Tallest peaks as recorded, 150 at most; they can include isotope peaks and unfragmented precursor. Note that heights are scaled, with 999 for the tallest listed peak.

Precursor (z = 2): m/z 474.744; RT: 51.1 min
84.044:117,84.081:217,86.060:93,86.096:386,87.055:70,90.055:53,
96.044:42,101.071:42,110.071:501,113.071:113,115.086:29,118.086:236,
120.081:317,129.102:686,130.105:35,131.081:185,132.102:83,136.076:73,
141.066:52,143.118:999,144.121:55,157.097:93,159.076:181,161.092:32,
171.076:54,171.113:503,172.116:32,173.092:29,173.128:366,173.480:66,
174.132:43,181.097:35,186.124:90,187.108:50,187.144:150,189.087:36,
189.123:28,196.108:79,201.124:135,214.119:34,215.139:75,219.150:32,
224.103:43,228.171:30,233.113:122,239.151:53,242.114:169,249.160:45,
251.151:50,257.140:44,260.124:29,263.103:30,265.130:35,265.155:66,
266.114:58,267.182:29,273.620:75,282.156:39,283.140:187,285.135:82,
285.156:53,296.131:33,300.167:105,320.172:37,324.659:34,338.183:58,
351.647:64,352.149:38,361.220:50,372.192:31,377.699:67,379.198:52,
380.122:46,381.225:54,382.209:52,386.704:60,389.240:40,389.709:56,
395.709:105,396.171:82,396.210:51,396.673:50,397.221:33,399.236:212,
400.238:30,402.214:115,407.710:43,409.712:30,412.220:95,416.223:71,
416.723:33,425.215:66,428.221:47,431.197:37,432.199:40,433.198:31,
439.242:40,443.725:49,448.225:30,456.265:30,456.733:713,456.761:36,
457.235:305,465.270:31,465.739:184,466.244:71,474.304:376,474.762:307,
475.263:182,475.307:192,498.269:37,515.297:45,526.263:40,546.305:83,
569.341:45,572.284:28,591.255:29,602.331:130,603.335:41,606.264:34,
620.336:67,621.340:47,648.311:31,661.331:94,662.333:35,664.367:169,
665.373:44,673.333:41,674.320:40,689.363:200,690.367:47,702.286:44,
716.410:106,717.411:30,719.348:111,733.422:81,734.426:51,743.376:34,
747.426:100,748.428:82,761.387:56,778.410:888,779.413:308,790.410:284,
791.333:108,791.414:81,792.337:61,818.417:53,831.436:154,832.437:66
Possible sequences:
1. GTTSSLHFV (99%)
Share of listed intensity explained: 23%
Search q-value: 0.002
Protein's organism: Homo sapiens
Precursor neutral mass: 947.473 Da
Ions assigned: 86.096 immonium L/I, 110.071 immonium H, 118.086 y1, 120.081 immonium F, 131.081 a2, 141.066 b2-H2O, 159.076 b2, 242.114 b3-H2O, 260.124 b3, 265.155 y2, 320.172 SLH-H2O internal, 338.183 SLH internal, 386.704 y7-H2O++, 395.709 y7++, 396.210 y7++ M+1, 402.214 y3, 425.215 SSLH internal, 465.739 precursor-H2O++, 466.244 precursor-H2O++ M+1, 515.297 y4, 602.331 y5, 603.335 y5 M+1, 689.363 y6, 690.367 y6 M+1, 790.410 y7, 791.414 y7 M+1

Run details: The sample was sourced from Homo sapiens. Recorded for this sample: run type: fraction series; strain: SK-N-MC expressing HLA-A*02:01; material: cells; health: Ewing sarcoma; treatment: interferon gamma; dose: 100 IU/mL; time: 24 h; extract: HLA class I peptides (bb7.2 immunoprecipitation); fraction: 9. Prep note: protease digestion skipped. For these measurements the instrument was Orbitrap Fusion and fragmentation was done by HCD.